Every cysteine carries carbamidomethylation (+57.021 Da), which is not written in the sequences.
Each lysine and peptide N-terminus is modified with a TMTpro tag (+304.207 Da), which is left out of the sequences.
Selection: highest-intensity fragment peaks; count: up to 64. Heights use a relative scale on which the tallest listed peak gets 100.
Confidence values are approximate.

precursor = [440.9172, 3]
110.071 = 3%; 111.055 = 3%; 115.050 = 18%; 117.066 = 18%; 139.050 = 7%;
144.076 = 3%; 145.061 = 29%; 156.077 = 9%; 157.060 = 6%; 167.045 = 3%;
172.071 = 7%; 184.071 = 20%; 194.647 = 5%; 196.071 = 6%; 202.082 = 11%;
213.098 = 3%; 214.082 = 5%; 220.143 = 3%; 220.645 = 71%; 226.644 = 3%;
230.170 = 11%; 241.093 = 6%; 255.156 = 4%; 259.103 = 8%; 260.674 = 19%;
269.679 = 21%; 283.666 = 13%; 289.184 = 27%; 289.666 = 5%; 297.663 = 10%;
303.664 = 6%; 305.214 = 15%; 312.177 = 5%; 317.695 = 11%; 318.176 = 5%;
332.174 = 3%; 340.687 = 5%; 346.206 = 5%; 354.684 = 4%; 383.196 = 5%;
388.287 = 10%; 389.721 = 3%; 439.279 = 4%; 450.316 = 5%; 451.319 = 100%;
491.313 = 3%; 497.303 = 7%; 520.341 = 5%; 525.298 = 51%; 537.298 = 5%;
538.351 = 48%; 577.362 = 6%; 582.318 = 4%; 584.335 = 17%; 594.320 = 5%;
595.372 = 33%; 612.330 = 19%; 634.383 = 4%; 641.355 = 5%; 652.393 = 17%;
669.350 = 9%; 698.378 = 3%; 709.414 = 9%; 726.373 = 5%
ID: YGSGGGSK - 0.99
PTMs: only the fixed ones; Calculated monoisotopic mass: 1319.7331 Da; Precursor mass error: -2.5 ppm; Cleavages seen: 6 of 7; Species: Homo sapiens; Order not shown by the fragments: Y1-G2
Interpreted peaks: y1 451.319 | b2 525.298 | y2 538.351 | y3 595.372 | int GS 145.061 | y3-H2O++ 289.184 | y2++ 269.679 | int GSG-H2O 184.071 | b3 612.330 | y2-H2O++ 260.674 | int GS-CO 117.066 | int GG 115.050 | y4 652.393 | a3 584.335 | whole tag 305.214 | int GSG 202.082 | y4-H2O++ 317.695 | b4 669.350 | y5 709.414 | int GSGG 259.103 | int GGG 172.071 | a2 497.303 | y3-H2O 577.362 | a4 641.355 | y2-H2O 520.341 | b3-H2O 594.320 | y5-H2O++ 346.206 | b5 726.373 | y4-H2O 634.383 | y6-H2O++ 389.721 | a5 698.378

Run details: The sample derives from Homo sapiens. Enzyme used for proteolysis: trypsin. Acquisition details: instrument Orbitrap Exploris 480, fragmentation HCD.